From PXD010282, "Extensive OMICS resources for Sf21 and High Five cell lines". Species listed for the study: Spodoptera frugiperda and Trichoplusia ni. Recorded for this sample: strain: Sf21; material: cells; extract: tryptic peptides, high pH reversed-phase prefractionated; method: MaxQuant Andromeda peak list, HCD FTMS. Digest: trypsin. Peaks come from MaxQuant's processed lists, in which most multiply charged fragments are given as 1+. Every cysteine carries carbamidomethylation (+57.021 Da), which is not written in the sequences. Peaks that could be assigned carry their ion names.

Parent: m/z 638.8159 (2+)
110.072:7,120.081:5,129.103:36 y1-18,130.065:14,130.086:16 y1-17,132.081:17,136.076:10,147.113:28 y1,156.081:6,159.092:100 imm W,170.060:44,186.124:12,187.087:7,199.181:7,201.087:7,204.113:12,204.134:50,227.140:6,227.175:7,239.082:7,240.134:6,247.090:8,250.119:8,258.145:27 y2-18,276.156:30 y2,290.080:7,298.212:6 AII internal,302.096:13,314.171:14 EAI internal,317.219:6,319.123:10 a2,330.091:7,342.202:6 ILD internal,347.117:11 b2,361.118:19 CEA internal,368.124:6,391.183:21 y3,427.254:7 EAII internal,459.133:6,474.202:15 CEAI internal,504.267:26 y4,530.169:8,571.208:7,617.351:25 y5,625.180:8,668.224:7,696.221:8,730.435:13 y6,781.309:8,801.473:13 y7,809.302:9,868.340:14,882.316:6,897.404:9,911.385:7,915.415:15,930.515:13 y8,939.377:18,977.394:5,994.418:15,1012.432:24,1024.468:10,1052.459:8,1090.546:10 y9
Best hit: WCEAIILDEK
P(correct): 99%
Competing matches: -
Chemical formula: C57H89N13O18S; Calculated monoisotopic mass: 1275.6169 Da; Cleavages seen: 9 of 9; Observed mass: 1275.617 Da